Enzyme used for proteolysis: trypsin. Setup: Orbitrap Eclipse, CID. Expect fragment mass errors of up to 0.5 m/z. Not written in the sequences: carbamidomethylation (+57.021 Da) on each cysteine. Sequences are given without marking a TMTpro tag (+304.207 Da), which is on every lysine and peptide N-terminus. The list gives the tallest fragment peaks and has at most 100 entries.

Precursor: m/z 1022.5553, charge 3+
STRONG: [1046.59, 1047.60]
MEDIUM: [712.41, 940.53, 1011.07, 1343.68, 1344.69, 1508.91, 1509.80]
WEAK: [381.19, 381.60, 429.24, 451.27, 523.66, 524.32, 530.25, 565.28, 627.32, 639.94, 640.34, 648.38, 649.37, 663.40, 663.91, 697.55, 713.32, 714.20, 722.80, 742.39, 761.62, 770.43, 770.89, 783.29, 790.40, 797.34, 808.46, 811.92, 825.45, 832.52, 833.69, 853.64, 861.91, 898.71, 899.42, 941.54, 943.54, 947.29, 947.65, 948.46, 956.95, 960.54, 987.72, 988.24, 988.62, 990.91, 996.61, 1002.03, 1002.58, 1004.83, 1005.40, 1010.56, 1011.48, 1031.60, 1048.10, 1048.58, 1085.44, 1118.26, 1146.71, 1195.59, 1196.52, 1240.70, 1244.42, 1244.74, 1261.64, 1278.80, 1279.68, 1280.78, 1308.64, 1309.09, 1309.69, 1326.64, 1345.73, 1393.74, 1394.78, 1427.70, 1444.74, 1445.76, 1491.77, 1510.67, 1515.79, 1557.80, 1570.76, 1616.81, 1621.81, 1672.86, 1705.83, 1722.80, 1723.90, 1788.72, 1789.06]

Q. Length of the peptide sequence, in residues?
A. Residues: 22.

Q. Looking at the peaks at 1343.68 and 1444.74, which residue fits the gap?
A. Delta = 101.06; match: threonine (T) (residue mass 101.05).

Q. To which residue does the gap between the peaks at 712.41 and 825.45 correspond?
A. gap=113.04; residue=leucine or isoleucine (L/I); residue mass=113.08

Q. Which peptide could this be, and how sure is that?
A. DVEIADVPTVTIDDPLQDIFNK [0.99]

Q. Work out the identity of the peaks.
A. 451.27 y1, 565.28 y2, 640.34 y8++, 648.38 b3, 712.41 y3, 713.32 y3 isotope, 770.89 b12-H2O++ or b12-NH3++, 808.46 y4-NH3, 825.45 y4, 832.52 b5, 861.91 y12++, 940.53 y5, 941.54 y5 isotope, 947.65 b6, 1010.56 y15++, 1046.59 b7, 1047.60 b7 isotope, 1244.74 b9, 1278.80 y8, 1343.68 b10, 1344.69 b10 isotope, 1393.74 y9, 1394.78 y9 isotope, 1444.74 b11, 1491.77 y10-NH3, 1508.91 y10, 1509.80 y10 isotope, 1557.80 b12, 1621.81 y11, 1672.86 b13

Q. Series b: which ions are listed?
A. b3, b5, b6, b7, b9, b10, b11, b12 and b13.

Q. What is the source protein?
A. ABC-type quaternary amine transporter (KY5_3073, A0A291Q8P9), residues 280 to 301.